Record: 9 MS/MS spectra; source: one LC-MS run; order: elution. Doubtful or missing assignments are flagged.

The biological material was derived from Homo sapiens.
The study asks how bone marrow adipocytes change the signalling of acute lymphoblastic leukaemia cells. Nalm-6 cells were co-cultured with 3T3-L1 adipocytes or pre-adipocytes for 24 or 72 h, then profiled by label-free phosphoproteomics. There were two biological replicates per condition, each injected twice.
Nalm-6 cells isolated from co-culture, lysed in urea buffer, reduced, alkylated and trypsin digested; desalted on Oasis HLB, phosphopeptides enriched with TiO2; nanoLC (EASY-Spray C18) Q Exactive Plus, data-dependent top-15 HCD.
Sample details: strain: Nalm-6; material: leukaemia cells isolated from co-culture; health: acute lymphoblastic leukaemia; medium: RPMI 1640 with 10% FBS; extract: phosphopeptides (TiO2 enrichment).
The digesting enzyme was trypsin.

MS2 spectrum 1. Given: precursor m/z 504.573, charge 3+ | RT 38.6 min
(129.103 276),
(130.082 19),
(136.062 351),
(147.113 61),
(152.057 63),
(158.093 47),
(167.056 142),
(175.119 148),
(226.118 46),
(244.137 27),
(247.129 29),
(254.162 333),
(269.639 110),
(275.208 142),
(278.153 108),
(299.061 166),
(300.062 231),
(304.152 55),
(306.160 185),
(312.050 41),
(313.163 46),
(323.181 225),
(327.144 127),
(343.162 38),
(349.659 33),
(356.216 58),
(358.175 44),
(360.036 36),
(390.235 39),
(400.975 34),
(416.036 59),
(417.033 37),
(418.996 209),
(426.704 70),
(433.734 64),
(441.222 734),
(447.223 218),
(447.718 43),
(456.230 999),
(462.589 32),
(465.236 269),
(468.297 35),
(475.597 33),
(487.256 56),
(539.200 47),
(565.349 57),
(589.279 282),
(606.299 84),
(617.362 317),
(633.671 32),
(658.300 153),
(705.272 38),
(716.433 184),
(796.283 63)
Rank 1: SRS[Phospho]QPC[Carbamidomethyl]VLNDKK
Confidence: 85%
Could also be: S[Phospho]RSQPC[Carbamidomethyl]VLNDKK, probability 15%
Too few site-determining ions to place the modification firmly.
From protein: Protein FAM53B (FAM53B, Q14153)
Position in protein: 266-277
Precursor neutral mass: 1510.697 Da
Order taken from the database: S1-Q4, P5-C6, L8-N9
Annotated peaks under the best match: 129.10 = y1-H2O, 147.11 = y1, 269.64 = b5-H3PO4++, 275.21 = y2, 313.16 = b3-H3PO4, 343.16 = int LND, 349.66 = b6-H3PO4++, 358.18 = int NDK, 390.24 = y3, 441.22 = b4-H3PO4, 487.26 = y8++, 539.20 = b4, 617.36 = y5, 716.43 = y6, 796.28 = b6

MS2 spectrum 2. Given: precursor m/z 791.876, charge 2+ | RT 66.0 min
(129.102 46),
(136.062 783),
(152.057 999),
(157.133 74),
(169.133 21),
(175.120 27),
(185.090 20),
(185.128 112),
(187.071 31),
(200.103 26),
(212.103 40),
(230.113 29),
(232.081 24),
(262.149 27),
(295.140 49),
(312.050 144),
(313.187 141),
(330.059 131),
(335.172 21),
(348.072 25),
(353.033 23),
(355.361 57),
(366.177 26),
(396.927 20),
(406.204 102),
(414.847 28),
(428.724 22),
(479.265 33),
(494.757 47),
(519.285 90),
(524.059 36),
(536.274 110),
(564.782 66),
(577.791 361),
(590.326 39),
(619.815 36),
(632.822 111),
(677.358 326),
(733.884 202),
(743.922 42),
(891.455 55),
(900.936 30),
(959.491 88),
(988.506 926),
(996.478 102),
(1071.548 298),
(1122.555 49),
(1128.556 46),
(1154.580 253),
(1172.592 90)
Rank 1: LAQTT[Phospho]PVDSALGSSR
Confidence: 98%
From protein: DNA-binding protein RFX7 (RFX7, Q2KHR2)
Position in protein: 984-998
Precursor neutral mass: 1581.737 Da
Order taken from the database: L1-A2, T4-T5, V7-D8, G12-S13
Annotated peaks: 157.13 = a2, 175.12 = y1, 185.13 = b2, 262.15 = y2, 313.19 = b3, 406.20 = y4, 494.76 = y10++, 519.29 = y5, 536.27 = y11-H3PO4++, 590.33 = y6, 677.36 = y7, 891.46 = y9, 988.51 = y10, 1071.55 = y11-H3PO4, 1172.59 = y12-H3PO4

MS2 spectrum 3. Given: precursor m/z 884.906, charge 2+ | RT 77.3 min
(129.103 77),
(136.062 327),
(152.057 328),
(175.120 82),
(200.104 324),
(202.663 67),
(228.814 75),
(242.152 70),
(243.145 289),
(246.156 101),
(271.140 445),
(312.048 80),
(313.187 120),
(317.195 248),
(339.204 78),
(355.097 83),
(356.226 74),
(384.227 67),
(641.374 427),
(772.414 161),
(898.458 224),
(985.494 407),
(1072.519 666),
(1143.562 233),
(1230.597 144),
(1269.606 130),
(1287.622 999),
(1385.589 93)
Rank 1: AAGALGSASSGS[Phospho]MPNLAAR
Confidence: 90%
Could also be: AAGALGSASS[Phospho]GSMPNLAAR, probability 5%
Too few site-determining ions to place the modification firmly.
From protein: FERM domain-containing protein 4A (FRMD4A, Q9P2Q2)
Position in protein: 789-807
Precursor neutral mass: 1767.797 Da
Order taken from the database: A1-G3, G6-S12, P14-L16
Annotated peaks under the best match: 175.12 = y1, 200.10 = b3, 242.15 = int GAL, 243.15 = a4, 246.16 = y2, 271.14 = b4, 313.19 = int AGAL, 317.20 = y3, 384.23 = b5, 641.37 = y6, 772.41 = y7, 898.46 = y9-H3PO4, 985.49 = y10-H3PO4, 1072.52 = y11-H3PO4, 1143.56 = y12-H3PO4, 1230.60 = y13-H3PO4, 1287.62 = y14-H3PO4, 1385.59 = y14

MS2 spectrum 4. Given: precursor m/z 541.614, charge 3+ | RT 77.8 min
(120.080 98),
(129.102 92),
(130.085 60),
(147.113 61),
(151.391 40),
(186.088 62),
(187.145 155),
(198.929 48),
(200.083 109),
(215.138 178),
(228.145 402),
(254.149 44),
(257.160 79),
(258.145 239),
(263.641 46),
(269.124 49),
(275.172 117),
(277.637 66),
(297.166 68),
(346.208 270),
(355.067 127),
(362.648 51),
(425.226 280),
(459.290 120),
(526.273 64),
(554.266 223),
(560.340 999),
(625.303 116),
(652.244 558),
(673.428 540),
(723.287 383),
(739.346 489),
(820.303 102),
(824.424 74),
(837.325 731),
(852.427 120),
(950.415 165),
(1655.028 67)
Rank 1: RAS[Phospho]QEANLLTLAQK
Confidence: 99%
From protein: Mitotic deacetylase-associated SANT domain protein (MIDEAS, Q6PJG2)
Position in protein: 459-472
Precursor neutral mass: 1621.820 Da
Order taken from the database: R1-A2, S3-E5
Annotated peaks: 129.10 = y1-H2O, 130.09 = y1-NH3, 147.11 = y1, 186.09 = int AN, 187.15 = int LT-CO, 215.14 = int LT, 228.15 = b2, 257.16 = y2-H2O, 258.15 = y2-NH3, 275.17 = y2, 277.64 = b5-H3PO4++, 297.17 = b3-H3PO4, 346.21 = y3, 425.23 = b4-H3PO4, 459.29 = y4, 554.27 = b5-H3PO4, 560.34 = y5, 625.30 = b6-H3PO4, 652.24 = b5, 673.43 = y6, 723.29 = b6, 739.35 = b7-H3PO4, 820.30 = b7-NH3, 837.33 = b7, 852.43 = b8-H3PO4, 950.42 = b8

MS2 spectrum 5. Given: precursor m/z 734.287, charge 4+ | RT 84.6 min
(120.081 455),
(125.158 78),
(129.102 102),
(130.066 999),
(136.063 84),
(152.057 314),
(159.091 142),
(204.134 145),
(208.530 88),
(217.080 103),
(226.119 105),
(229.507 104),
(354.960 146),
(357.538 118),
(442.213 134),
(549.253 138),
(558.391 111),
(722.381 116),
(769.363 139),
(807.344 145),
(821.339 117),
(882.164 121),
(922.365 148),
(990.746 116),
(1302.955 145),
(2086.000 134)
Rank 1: LHKTEDGGWEWS[Phospho]DDEFDEESEEGK
Confidence: 40%
Could also be: LHKT[Phospho]EDGGWEWSDDEFDEESEEGK, probability 20%
Too few site-determining ions to place the modification firmly.
Precursor neutral mass: 2933.119 Da
Annotated peaks under the best match: 120.08 = imm(F), 129.10 = y1-H2O, 159.09 = imm(W), 204.13 = y2, 549.25 = y5, 807.34 = y7, 922.37 = y8

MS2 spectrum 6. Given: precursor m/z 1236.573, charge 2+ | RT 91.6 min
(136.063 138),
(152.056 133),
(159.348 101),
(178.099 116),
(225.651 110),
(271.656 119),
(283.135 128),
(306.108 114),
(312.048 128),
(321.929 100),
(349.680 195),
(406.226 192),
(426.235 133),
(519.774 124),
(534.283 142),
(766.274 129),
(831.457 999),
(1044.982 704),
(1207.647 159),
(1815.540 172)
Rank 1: TPQGPPEIY[Phospho]SDTQFPSLQSTAK
Confidence: 35%
Could also be: TPQGPPEIYS[Phospho]DTQFPSLQSTAK, probability 20%
Too few site-determining ions to place the modification firmly.
Precursor neutral mass: 2471.131 Da
Annotated peaks under the best match: 406.23 = y4, 426.24 = int PSLQ, 534.28 = y5, 831.46 = y8, 1044.98 = y18++, 1207.65 = y11

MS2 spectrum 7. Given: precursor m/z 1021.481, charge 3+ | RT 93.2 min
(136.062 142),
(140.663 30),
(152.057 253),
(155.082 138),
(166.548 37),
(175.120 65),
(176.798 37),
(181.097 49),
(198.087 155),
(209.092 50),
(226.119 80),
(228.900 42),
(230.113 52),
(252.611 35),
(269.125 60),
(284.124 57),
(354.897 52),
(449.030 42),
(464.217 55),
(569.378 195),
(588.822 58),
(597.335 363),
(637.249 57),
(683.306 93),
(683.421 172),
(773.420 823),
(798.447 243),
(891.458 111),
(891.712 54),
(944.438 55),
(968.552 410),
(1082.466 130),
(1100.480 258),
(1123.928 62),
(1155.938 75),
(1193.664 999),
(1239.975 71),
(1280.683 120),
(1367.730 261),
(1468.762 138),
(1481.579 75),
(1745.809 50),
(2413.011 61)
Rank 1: [Gln->pyro-Glu]-QPPGTQQSHSS[Phospho]PGEITSSPQGLDNPALLR
Confidence: 65%
Could also be: [Gln->pyro-Glu]-QPPGTQQSHS[Phospho]SPGEITSSPQGLDNPALLR, probability 25%; [Gln->pyro-Glu]-QPPGTQQS[Phospho]HSSPGEITSSPQGLDNPALLR, probability 5%
Too few site-determining ions to place the modification firmly.
From protein: Protein DDI1 homolog 2 (DDI2, Q5TDH0)
Position in protein: 111-139
Precursor neutral mass: 3061.421 Da
Annotated peaks under the best match: 155.08 = int PG, 175.12 = y1, 181.10 = a2, 209.09 = b2, 226.12 = int PQ, 230.11 = int TQ, 284.12 = int PGE, 464.22 = b5, 569.38 = y5, 588.82 = y11-NH3++, 597.34 = y11++, 683.42 = y6, 798.45 = y7, 968.55 = y9, 1100.48 = b11-H3PO4, 1193.66 = y11, 1280.68 = y12, 1367.73 = y13, 1468.76 = y14, 1481.58 = b14

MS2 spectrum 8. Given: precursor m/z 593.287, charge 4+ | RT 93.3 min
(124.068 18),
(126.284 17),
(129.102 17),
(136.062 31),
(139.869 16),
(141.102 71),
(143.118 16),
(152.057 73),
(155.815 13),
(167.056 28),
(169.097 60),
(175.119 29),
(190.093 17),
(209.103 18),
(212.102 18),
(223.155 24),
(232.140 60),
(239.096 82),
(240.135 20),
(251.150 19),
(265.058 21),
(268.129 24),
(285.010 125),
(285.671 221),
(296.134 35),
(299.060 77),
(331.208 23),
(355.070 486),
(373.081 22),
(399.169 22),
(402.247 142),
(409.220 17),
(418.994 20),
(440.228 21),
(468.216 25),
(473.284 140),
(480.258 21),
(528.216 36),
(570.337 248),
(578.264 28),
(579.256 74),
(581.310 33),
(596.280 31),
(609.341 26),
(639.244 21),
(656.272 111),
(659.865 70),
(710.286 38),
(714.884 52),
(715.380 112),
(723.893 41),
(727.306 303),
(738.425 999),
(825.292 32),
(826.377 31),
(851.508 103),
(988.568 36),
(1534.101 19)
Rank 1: S[Phospho]PTMEQAVQTASAHLPAPAAVGR
Confidence: 95%
From protein: Protein LSM14 homolog A (LSM14A, Q8ND56)
Position in protein: 192-214
Precursor neutral mass: 2369.119 Da
Order taken from the database: S1-P2, T3-A7, A11-A13, P16-A17
Annotated peaks: 141.10 = int PA-CO, 169.10 = int PA, 175.12 = y1, 209.10 = int AH, 223.16 = int HL-CO, 232.14 = y2, 240.14 = int APA, 251.15 = int HL, 265.06 = b2, 268.13 = b3-H3PO4, 285.67 = y6++, 296.13 = int SAH, 331.21 = y3, 399.17 = b4-H3PO4, 402.25 = y4, 409.22 = int SAHL, 473.28 = y5, 528.22 = b5-H3PO4, 570.34 = y6, 609.34 = y13++, 656.27 = b6-H3PO4, 659.87 = y14++, 714.88 = y15-H2O++, 715.38 = y15-NH3++, 723.89 = y15++, 727.31 = b7-H3PO4, 738.43 = y8, 825.29 = b7, 826.38 = b8-H3PO4, 851.51 = y9, 988.57 = y10

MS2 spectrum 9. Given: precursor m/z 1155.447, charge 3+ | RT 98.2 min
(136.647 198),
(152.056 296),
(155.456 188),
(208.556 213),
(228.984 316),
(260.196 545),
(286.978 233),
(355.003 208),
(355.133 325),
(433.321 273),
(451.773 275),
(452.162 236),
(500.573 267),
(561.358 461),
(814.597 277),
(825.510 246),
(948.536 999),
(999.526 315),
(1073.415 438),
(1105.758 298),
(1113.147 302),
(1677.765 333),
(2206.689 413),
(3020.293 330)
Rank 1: QDRENEEGDTGNWYS[Phospho]S[Phospho]DEDEGGSSVTSILK
Confidence: 15%
Could also be: QDRENEEGDTGNWY[Phospho]S[Phospho]SDEDEGGSSVTSILK, probability 10%; QDRENEEGDTGNWY[Phospho]SS[Phospho]DEDEGGSSVTSILK, probability 10%; QDRENEEGDT[Phospho]GNWYS[Phospho]SDEDEGGSSVTSILK, probability 5%
Too few site-determining ions to place the modification firmly.
Precursor neutral mass: 3463.319 Da
Annotated peaks under the best match: 260.20 = y2, 561.36 = y5, 948.54 = y10, 1073.42 = b9